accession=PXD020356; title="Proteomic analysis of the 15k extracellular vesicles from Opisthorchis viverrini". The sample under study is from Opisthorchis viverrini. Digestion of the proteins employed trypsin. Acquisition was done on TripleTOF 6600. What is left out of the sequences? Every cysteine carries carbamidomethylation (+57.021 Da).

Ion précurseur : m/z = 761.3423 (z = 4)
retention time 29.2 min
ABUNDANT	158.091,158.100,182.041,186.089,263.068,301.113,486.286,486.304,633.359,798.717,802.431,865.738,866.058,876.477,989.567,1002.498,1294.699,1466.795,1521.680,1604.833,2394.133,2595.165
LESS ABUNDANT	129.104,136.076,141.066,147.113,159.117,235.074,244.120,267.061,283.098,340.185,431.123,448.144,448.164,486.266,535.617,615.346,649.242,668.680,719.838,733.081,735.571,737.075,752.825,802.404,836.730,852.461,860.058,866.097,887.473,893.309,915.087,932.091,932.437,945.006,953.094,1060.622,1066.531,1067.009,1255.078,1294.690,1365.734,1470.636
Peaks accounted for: {"147.113": "y1 +K", "486.286": "y4 +PLE", "633.359": "y5 +F", "876.477": "y7 +DK", "989.567": "y8 +L", "1060.622": "y9 +A", "1294.699": "y11 +AY", "1365.734": "y12 +A", "1466.795": "y13 +T", "802.431": "y14(2+) +H", "887.473": "y16(2+) +AV", "945.006": "y17(2+) +D", "1002.498": "y18(2+) +D", "668.680": "y18(3+)", "1066.531": "y19(2+) +Q", "2394.133": "y21 +DM[Oxidation]", "798.717": "y21(3+)", "836.730": "y22(3+) +N", "2595.165": "y23 +S", "865.738": "y23(3+)", "953.094": "y25(3+) +DM[Oxidation]", "186.089": "b2 +NA", "301.113": "b3 +D", "448.144": "b4 +M[Oxidation]", "129.104": "y1-18", "615.346": "y5-18", "283.098": "b3-18", "431.123": "b4-17", "158.091": "a2", "1521.680": "precursor(2+)", "235.074": "internal-M[Oxidation]S", "263.068": "internal-DM[Oxidation]", "340.185": "internal-PLE", "486.304": "internal-KFPL", "136.076": "immonium Y"}
ID: NADM[Oxidation]SNDM[Oxidation]QDDAVHTAAYALDKFPLEK [high]
PTMs: oxidation on M4 and oxidation on M8; Formula: C128H196N34O48S2; Theoretical neutral mass: 3041.3383 Da; Mass error: +0.6 ppm; Explained intensity: 66%; Bonds covered: 19 of 26; From protein: Dynein light chain type 1 (X801_00839, A0A1S8X928); Protein's organism: Opisthorchis viverrini; Observed mass: 3041.340 Da; Stretches of unproven order: N1-A2, D7-M8, A12-V13, A17-Y18, D21-K22, P24-E26